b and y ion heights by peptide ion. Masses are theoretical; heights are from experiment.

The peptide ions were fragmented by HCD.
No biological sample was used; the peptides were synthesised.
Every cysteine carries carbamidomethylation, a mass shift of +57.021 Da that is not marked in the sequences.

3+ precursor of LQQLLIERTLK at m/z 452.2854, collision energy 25
147.113 5 y1
242.150 31 b2
323.698 1 y5²⁺
370.208 4 b3
380.240 5 y6²⁺
436.782 9 y7²⁺
483.293 3 b4
493.324 18 y8²⁺
517.346 3 y4
557.353 100 y9²⁺
596.377 1 b5
604.872 2 b10²⁺
621.382 47 y10²⁺
646.388 7 y5
759.472 9 y6
872.556 8 y7
985.640 2 y8

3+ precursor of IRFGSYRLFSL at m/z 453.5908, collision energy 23
132.102 20 y1
219.134 14 y2
440.743 7 b7²⁺
497.285 9 b8²⁺
570.819 50 b9²⁺
614.335 100 b10²⁺
635.388 1 y5

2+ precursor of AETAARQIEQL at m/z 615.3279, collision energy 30
132.102 25 y1
201.087 57 b2
260.160 42 y2
302.135 14 b3
485.751 14 b9²⁺
549.781 14 b10²⁺
600.310 8 b6
728.369 22 b7
786.447 10 y6
841.453 60 b8
857.484 23 y7
928.521 22 y8
970.495 100 b9
1029.569 40 y9
1098.554 17 b10

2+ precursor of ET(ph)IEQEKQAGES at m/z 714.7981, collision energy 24
106.050 17 y1
235.092 32 y2
292.114 57 y3
311.064 26 b2
363.151 45 y4
424.148 17 b3
438.707 3 y8²⁺
491.210 24 y5
503.228 14 y9²⁺
533.726 5 b8²⁺
553.191 29 b4
559.770 8 y10²⁺
569.245 10 b9²⁺
597.756 14 b10²⁺
619.305 98 y6
662.277 92 b11²⁺
681.249 10 b5
748.347 80 y7
810.292 15 b6
876.406 95 y8
938.387 9 b7
1005.448 100 y9
1066.445 20 b8
1118.532 28 y10
1137.482 31 b9
1194.504 15 b10

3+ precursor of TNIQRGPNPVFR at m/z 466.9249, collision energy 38
175.119 60 y1
216.098 46 b2
259.658 9 y4²⁺
322.187 20 y2
329.182 6 b3
421.256 20 y3
471.767 15 y8²⁺
518.309 69 y4
535.796 61 y9²⁺
592.338 100 y10²⁺
632.352 13 y5
649.360 28 y11²⁺
670.363 5 b6
729.404 8 y6
786.426 43 y7
881.459 4 b8

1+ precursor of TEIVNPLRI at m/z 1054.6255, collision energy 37
231.098 100 b2
288.203 8 y2
344.182 66 b3
443.250 15 b4
498.340 26 y4
557.293 7 b5
612.383 9 y5
654.346 3 b6
711.451 20 y6
824.535 26 y7
923.531 11 b8
953.578 5 y8

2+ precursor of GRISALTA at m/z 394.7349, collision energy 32
191.103 50 y2
214.130 8 b2
327.214 6 b3
350.211 7 b7²⁺
414.246 9 b4
485.283 100 b5
598.367 93 b6
699.415 8 b7